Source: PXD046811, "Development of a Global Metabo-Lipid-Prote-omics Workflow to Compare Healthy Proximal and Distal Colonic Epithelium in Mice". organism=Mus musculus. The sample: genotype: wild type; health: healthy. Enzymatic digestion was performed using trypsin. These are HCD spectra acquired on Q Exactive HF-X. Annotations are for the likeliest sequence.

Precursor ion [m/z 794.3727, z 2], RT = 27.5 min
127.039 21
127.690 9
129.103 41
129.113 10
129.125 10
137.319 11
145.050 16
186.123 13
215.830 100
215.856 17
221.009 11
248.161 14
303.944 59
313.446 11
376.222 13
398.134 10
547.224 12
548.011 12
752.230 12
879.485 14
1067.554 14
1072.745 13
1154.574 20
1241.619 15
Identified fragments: 129.103 y1-H2O | 1154.574 y11 | 1241.619 y12 | 1067.554 y10 | 248.161 y2 | 879.485 y8 | 376.222 y3
Top candidate: DGSSSSSTTTTTVQTK
Match confidence: 90%
Mods: none | Mass error: +2.3 ppm | Share of listed intensity explained: 27% | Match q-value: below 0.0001 | Source protein: Smoothelin (Smtn, Q9D7A0) | Taxon: Mus musculus | Precursor neutral mass: 1586.731 Da | Order taken from the database: D1-S4, S7-T8, T9-V13, T15-K16